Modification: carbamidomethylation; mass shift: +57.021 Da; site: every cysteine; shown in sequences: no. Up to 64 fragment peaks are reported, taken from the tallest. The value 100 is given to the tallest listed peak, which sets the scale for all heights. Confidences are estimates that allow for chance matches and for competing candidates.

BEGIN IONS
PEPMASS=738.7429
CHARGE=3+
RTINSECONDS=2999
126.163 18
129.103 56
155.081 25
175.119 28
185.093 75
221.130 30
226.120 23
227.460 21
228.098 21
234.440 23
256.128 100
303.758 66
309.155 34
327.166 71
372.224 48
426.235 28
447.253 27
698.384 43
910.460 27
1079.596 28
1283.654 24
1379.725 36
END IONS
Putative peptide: (+42.01)-AAAAVATPGATVLPPSVPSAAPGAK
Confidence: 90%
Close rivals: n/a
Modifications: acetylation on the N-terminus
Elemental formula: C99H164N26O31
Theoretical neutral mass: 2213.2056 Da
Precursor mass error: +0.6 ppm
Protein match: Protein kinase C, eye isozyme (inaC, P13677)
Protein positions: 2-26
Peaks accounted for: 372.224: y4; 698.384: y8; 185.093: b2; 256.128: b3; 327.166: b4; 426.235: b5; 129.103: y1-H2O; 309.155: b4-H2O; 155.081: int(PG); 226.120: int(PGA)

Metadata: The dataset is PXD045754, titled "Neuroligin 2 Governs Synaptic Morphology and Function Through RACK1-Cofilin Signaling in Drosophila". Organism(s): Drosophila melanogaster. Recorded for this sample: extract: affinity pull-down. Proteins were proteolysed with trypsin. Which instrument and fragmentation? Q Exactive and HCD.